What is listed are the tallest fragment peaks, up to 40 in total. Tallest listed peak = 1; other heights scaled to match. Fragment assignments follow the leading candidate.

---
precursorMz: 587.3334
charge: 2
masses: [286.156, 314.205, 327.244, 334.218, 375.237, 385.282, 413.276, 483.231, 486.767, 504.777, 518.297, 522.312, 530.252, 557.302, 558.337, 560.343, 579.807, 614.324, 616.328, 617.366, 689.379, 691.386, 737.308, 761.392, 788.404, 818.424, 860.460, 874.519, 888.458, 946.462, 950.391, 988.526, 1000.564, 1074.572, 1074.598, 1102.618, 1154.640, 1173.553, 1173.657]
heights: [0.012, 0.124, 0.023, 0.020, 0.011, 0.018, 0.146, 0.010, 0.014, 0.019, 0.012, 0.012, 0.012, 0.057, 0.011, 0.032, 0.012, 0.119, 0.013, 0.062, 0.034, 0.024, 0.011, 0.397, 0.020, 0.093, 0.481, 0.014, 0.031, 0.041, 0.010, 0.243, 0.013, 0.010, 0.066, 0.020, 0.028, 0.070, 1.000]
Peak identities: y_5 = 557.302 | y_6 = 614.324 | y_7 = 761.392 | y_8 = 860.460 | y_9 = 1074.598 | b_2 = 314.205 | b_3 = 413.276 | b_4 = 560.343 | b_5 = 617.366 | a_3 = 385.282 | p = 1173.657 | internal K(hib)VFG = 518.297
Possible sequences: {"VK(hib)VFGPGVER": 0.90}
Mods: hydroxyisobutyrylation on K2 | Calculated mass: 1172.6554 Da | Intensity explained: 75% | Backbone bonds with an ion: 5 of 9 | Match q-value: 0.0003 | Species: Mus musculus | Observed mass: 1172.652 Da | Order not fixed by the main ion series: P6-R10

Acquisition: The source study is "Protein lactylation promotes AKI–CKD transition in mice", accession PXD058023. The biological source of the sample is Mus musculus. Conditions of this sample: material: kidney. The sample was digested using trypsin. The experiment used timsTOF Pro as its mass spectrometer. The software merged each recognised isotope cluster into one peak at charge 1.